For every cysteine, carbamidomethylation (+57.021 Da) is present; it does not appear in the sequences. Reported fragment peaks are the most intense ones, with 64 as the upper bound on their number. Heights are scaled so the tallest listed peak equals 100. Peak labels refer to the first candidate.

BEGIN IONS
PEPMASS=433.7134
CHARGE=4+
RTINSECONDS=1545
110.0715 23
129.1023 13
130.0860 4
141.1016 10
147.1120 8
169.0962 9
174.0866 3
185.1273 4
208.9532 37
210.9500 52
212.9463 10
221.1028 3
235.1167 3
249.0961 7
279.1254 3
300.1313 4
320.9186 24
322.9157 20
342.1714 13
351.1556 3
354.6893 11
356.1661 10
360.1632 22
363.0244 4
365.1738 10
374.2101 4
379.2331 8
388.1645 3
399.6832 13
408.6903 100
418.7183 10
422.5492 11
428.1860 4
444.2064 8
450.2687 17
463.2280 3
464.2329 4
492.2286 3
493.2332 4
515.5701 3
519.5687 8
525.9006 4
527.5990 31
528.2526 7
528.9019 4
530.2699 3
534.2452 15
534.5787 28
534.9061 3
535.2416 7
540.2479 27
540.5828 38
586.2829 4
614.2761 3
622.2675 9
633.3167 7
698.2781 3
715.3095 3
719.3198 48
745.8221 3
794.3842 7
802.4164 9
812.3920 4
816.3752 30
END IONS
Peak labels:
- immonium H, 110.07
- a2, 174.09
- y3, 300.13
- y7-H2O 2+, 351.16
- y7 2+, 360.16
- int PPAL, 379.23
- y8-H2O 2+, 399.68
- y8 2+, 408.69
- y13 3+, 422.55
- y4, 428.19
- y9 2+, 444.21
- int PPALA, 450.27
- y10-NH3 2+, 492.23
- int PGHQGH, 614.28
- y6, 622.27
- y13 2+, 633.32
- b7-NH3, 715.31
- y7, 719.32
- y8, 816.38
Candidate: NSQHPPALAPPGHQGHS
ID confidence: very likely, 90%
Alternative assignments: none in contention
Mods: none | Error: +0.4 ppm | Backbone bonds with an ion: 7 of 16 | From protein: Zinc transporter ZIP5 (SLC39A5, Q6ZMH5) | Residues: 358-374 | Organism: Homo sapiens | Measured neutral mass: 1730.824 Da | Order not fixed by the main ion series: N1-H4, P5-L8, G12-H13, G15-S17

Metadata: Sample source (organism): Homo sapiens. The data were collected using HCD fragmentation.